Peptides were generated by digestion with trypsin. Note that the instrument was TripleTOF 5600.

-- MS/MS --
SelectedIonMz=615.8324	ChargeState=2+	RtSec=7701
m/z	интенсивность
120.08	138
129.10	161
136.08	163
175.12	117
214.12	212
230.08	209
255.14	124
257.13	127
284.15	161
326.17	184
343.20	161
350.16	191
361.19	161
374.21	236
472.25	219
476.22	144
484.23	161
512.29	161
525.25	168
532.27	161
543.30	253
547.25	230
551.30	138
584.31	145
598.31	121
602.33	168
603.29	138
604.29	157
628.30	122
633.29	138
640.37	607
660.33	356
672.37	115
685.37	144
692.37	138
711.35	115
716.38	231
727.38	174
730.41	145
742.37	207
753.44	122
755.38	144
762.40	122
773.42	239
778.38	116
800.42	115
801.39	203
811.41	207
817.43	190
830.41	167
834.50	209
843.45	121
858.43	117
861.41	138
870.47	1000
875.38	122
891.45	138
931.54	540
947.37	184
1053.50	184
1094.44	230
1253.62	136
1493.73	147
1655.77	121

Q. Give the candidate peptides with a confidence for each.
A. VNFPILADADR
Posterior probability: 85%

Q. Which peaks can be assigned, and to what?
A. y1 at 175.12, y5 at 547.25, y6 at 660.33, y7 at 773.42, b2 at 214.12, b3 at 361.19, b8 at 870.47, immonium F at 120.08

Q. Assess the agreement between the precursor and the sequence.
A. Calculated m/z: 615.8275; error: +8.0 ppm.

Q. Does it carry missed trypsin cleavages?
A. Zero.

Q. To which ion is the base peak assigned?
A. The peak at m/z 870.47 comes from b8, that is, the first 8 residues (VNFPILAD), charge 1+.